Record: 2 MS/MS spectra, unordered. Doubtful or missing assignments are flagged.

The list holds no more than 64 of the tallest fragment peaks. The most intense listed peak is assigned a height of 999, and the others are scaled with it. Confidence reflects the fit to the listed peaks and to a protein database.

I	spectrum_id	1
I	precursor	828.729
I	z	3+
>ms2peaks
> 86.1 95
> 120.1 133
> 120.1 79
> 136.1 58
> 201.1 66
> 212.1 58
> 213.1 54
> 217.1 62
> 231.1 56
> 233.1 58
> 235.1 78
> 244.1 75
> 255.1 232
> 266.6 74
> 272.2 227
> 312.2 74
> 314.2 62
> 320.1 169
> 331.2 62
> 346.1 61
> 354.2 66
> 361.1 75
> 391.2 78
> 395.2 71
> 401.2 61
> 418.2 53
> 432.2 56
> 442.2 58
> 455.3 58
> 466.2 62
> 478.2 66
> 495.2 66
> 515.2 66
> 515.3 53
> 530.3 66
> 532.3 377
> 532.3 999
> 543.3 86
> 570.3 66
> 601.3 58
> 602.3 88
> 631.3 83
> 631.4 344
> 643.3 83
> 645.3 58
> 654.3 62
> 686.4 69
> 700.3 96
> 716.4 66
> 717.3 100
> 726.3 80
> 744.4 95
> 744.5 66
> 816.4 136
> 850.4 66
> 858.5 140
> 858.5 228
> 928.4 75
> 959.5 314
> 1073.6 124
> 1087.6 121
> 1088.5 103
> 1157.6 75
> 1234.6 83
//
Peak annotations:
* 1073.6 = y9
* 654.3 = y11++ +SM(ox)
* 401.2 = b4
* 686.4 = b7 +MGP
* 532.3 = b5 or y4
* 86.1 = imm. L/I
* 136.1 = imm. Y
Candidate: QNTGMGPKHLLSM(ox)YSAGYEKQK
Confidence: 45%
Other candidates: KTARDAEPSSETRPQEVEAEPR isolated at M+1 (confidence 10%)
More than one peptide fits the precursor and some of the fragments.

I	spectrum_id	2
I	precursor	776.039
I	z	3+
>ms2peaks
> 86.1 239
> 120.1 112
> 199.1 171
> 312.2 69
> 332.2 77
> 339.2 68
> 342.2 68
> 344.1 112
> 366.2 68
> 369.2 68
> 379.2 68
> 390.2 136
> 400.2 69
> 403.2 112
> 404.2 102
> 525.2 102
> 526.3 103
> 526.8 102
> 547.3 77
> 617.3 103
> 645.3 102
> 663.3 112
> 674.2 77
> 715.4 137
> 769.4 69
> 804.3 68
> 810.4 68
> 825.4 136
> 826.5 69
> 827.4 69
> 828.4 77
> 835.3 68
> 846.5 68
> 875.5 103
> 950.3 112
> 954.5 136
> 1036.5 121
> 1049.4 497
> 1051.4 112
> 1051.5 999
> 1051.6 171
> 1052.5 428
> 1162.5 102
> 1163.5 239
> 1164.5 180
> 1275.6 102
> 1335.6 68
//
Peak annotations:
* 1051.5 = y9
* 526.3 = y9++
* 1049.4 = b9
* 525.2 = b9++
* 1162.5 = b10 +L
* 1275.6 = b11 +I
* 835.3 = y7-NH3
* 674.2 = b6-NH3
* 663.3 = a6
* 86.1 = imm. L/I
Candidate: NAYNEVDSRLIAKEM(ox)NISSR
Confidence: 50%

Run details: Organism of origin: Homo sapiens. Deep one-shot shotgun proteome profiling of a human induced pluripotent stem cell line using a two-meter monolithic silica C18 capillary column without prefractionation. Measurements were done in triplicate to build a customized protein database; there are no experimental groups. Conditions of this sample: strain: induced pluripotent stem cell line 606A1, passage 46; material: cell lysate. The protease used was trypsin. Recorded on TripleTOF 5600. Fragments were measured at unit resolution, so match them within 0.5 m/z.